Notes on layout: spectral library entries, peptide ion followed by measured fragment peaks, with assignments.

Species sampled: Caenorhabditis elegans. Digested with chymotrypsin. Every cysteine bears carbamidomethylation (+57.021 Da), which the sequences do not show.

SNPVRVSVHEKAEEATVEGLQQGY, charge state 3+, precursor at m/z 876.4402
165.05 9
182.08 34 y1
186.09 8 int(QG)
202.08 13 b2
239.10 22 y2
239.11 10
257.13 14 int(QQ)
282.15 9
286.14 8 int(VEG)
297.12 9
349.15 42 y3-H2O
367.16 15 y3
415.16 17
460.18 11
477.21 14 y4-H2O
478.19 8 y4-NH3
488.77 11 b9^2
553.29 20 b10^2
596.98 8
668.01 8
740.41 9 b7
772.90 12 b14-H2O^2
803.42 10
810.42 9
811.48 26 a8
839.48 52 b8
853.95 11
858.43 11
881.46 8
887.95 9
893.47 9
901.98 8
914.46 8
948.54 13 a9
951.97 11
960.97 7
976.54 59 b9
1077.58 12 a10
1105.58 57 b10
1131.08 17 b21^2
1181.55 8
1233.67 22 b11
1286.70 15 b12-H2O
1304.71 19 b12
1433.76 37 b13
1515.79 11
1562.80 39 b14
1615.84 12 b15-H2O
1633.84 35 b15
1690.86 14
1716.87 83 b16-H2O
1734.88 64 b16
1744.90 8
1805.95 12 a17
1815.94 31 b17-H2O
1833.95 38 b17
1944.97 7
1963.00 34 b18
2002.01 23 b19-H2O
2020.01 100 b19
2105.10 21 a20
2115.09 18 b20-H2O
2133.10 48 b20
2243.15 14 b21-H2O
Certainty: 99%